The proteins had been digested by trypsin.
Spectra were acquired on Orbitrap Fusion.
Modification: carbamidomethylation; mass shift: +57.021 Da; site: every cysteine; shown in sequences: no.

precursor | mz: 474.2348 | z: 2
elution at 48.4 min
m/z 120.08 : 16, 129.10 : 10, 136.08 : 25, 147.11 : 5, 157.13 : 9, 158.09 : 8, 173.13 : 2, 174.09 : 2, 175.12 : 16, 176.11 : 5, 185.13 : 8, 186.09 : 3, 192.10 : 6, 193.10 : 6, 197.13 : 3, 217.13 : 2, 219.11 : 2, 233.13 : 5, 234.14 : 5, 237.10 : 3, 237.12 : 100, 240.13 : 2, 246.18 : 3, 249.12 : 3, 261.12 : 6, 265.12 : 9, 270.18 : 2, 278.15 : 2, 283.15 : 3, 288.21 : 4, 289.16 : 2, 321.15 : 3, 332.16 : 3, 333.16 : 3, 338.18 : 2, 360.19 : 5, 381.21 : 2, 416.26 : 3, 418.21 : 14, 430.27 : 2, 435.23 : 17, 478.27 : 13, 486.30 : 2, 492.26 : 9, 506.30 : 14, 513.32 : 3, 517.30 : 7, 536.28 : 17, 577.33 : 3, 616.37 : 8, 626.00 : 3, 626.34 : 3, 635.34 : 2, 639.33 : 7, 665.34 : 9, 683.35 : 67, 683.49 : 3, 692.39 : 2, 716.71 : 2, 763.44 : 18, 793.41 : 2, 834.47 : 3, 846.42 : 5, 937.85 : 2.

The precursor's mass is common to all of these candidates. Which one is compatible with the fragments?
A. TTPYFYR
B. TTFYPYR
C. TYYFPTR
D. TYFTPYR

The answer is D.

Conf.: 0.99
Annotated peaks: 120.08 (imm. F), 136.08 (imm. Y), 158.09 (y1-NH3), 175.12 (y1), 233.13 (int. PY-CO), 237.12 (a2), 249.12 (int. FT), 261.12 (int. PY), 265.12 (b2), 321.15 (y2-NH3), 338.18 (y2), 418.21 (y3-NH3), 435.23 (y3), 536.28 (y4), 665.34 (y5-H2O), 683.35 (y5), 846.42 (y6)
Apparently also in the isolation window: SKITVTSEVPFSK/3 at m/z 474.93, with 147.11 (y1), 234.14 (y2), 381.21 (y3), 430.27 (b4), 478.27 (y4), 577.33 (y5), 793.41 (y7)